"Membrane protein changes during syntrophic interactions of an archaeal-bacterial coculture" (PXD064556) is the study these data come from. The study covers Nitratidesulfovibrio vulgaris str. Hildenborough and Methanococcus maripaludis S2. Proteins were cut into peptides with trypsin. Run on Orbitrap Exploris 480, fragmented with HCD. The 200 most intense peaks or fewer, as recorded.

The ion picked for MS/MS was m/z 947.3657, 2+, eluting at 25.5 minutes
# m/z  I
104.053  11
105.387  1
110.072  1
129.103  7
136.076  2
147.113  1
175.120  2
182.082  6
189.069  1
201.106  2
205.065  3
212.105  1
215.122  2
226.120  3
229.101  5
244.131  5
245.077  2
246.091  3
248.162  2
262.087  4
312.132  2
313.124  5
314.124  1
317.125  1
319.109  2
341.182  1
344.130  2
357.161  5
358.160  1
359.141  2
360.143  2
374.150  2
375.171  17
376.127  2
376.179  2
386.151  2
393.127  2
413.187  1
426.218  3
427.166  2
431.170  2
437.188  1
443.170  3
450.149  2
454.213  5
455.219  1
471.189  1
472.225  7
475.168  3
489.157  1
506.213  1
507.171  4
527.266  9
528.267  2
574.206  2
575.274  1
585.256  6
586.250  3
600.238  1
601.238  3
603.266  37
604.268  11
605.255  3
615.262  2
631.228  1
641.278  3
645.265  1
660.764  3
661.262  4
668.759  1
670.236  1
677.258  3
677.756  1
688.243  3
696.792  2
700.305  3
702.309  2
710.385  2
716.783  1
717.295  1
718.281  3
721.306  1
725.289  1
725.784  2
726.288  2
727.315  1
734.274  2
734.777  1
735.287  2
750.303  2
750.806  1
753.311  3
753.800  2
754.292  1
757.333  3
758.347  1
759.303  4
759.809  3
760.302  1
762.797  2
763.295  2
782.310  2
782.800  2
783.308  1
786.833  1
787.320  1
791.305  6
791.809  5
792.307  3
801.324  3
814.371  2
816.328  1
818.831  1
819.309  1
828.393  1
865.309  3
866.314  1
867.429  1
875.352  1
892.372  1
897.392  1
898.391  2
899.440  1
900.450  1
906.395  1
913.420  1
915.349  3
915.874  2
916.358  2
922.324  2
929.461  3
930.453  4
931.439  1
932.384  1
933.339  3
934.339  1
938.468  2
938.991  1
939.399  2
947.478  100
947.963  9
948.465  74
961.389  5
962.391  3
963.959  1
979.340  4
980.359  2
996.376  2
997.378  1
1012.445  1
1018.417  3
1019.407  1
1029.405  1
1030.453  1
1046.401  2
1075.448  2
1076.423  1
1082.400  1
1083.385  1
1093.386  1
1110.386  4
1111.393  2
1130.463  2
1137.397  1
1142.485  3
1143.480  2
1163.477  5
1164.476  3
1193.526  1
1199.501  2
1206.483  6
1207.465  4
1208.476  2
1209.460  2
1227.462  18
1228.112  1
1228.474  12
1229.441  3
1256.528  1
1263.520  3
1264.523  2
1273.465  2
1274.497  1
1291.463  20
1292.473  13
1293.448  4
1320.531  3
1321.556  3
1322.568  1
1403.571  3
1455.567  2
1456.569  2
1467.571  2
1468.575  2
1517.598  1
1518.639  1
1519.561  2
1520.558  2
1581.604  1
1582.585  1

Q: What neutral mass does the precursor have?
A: Taking the proton mass 1.00728 off the m/z and then multiplying by 2 gives 1892.717 Da.

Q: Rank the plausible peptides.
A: KDMPMPGGM(+15.99)GGMGGM(+15.99)GGMY, 0.99

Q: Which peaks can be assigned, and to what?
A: 182.082 y1; 313.124 y2; 427.166 y4; 574.206 y5; 631.228 y6; 688.243 y7; 933.339 y10; 1137.397 y12; 1291.463 y14; 1519.561 y16; 244.131 b2; 375.171 b3; 472.225 b4; 603.266 b5; 700.305 b6; 757.333 b7; 814.371 b8; 961.389 b9; 1018.417 b10; 1075.448 b11; 1206.483 b12; 1263.520 b13; 1320.531 b14; 660.764 b14++; 1467.571 b15; 734.274 b15++; 762.797 b16++; 1581.604 b17; 791.305 b17++; 1227.462 y14-CH4SO; 1455.567 y16-CH4SO; 226.120 b2-H2O; 357.161 b3-H2O; 454.213 b4-H2O; 585.256 b5-H2O; 586.250 b5-NH3; 1142.485 b12-CH4SO; 1199.501 b13-CH4SO; 1256.528 b14-CH4SO; 1403.571 b15-CH4SO; 725.289 b15-H2O++; 725.784 b15-NH3++; 753.800 b16-H2O++; 754.292 b16-NH3++; 1517.598 b17-CH4SO; 782.310 b17-H2O++; 782.800 b17-NH3++; 575.274 a5; 189.069 int. GM; 201.106 int. MP-CO; 205.065 int. GM(+15.99); 212.105 int. PGG; 229.101 int. MP; 246.091 int. GGM; 262.087 int. GGM(+15.99); 319.109 int. GGM(+15.99)G; 344.130 int. DMP; 359.141 int. PGGM(+15.99); 360.143 int. MPM; 393.127 int. M(+15.99)GGM; 475.168 int. DMPM; 104.053 imm. M; 136.076 imm. Y; 314.124 y2 M+1; 455.219 b4-H2O M+1; 604.268 b5 M+1; 661.262 b14++ M+1; 726.288 b15-NH3++ M+1; 734.777 b15++ M+1; 763.295 b16++ M+1; 783.308 b17-NH3++ M+1; 791.809 b17++ M+1; 792.307 b17++ M+2; 934.339 y10 M+1; 962.391 b9 M+1; 1143.480 b12-CH4SO M+1; 1228.474 y14-CH4SO M+1; 1264.523 b13 M+1; 1292.473 y14 M+1; 1456.569 y16-CH4SO M+1; 1468.575 b15 M+1; 1520.558 y16 M+1

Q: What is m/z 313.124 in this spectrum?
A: The ion observed at m/z 313.124 is y2. It represents the last 2 residues (MY), charge 1+.

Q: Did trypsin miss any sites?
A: Yes, 1; the enzyme did not cut after K1.

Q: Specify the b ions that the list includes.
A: b2, b3, b4, b5, b6, b7, b8, b9, b10, b11, b12, b13, b14, b15, b16 and b17.